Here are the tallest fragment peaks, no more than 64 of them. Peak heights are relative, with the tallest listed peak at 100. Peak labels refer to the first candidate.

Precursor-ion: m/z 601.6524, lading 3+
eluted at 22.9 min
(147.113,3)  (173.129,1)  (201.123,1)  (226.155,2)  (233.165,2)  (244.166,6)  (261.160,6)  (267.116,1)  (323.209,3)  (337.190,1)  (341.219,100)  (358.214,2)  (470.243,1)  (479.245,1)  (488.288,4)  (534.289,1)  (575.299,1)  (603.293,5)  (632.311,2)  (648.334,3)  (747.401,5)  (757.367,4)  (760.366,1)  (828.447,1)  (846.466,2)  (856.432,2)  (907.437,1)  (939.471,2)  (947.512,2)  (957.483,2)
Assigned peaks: y1 +K 147.113 | y5 534.289 | y6 +N 648.334 | y7 +V 747.401 | y8 +V 846.466 | y9 +T 947.512 | b5 603.293 | b7 +PG 757.367 | b8 +V 856.432 | b9 +T 957.483 | b9^2 479.245 | b9-H2O 939.471 | b9-H2O^2 470.243 | a5 575.299 | a8 828.447
Interpretation: RVEM(ox)APGVTVVNSTAQK (confident, 99%)
Modified residues: oxidation on M4; Molecular formula: C75H131N23O26S; Calculated mass: 1801.9356 Da; Precursor mass error: -0.1 ppm; Bond coverage: 8 of 16; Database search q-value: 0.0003; Protein: Large ribosomal subunit protein uL6 (RpL9, P50882); Protein's organism: Drosophila melanogaster; Observed mass: 1801.935 Da

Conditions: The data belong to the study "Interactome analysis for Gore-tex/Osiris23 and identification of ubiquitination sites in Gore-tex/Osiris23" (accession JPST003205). Sample: Drosophila melanogaster. S2 cells transfected with HA- or Flag-tagged Gox; RIPA lysis; immunoprecipitation with antibody magnetic beads; digestion; nanoLC C18 with LTQ-Orbitrap Velos Pro (CID, experiment 1) or Orbitrap Eclipse with Aurora column (HCD, experiments 2-3), data-dependent. The proteins underwent trypsin digestion.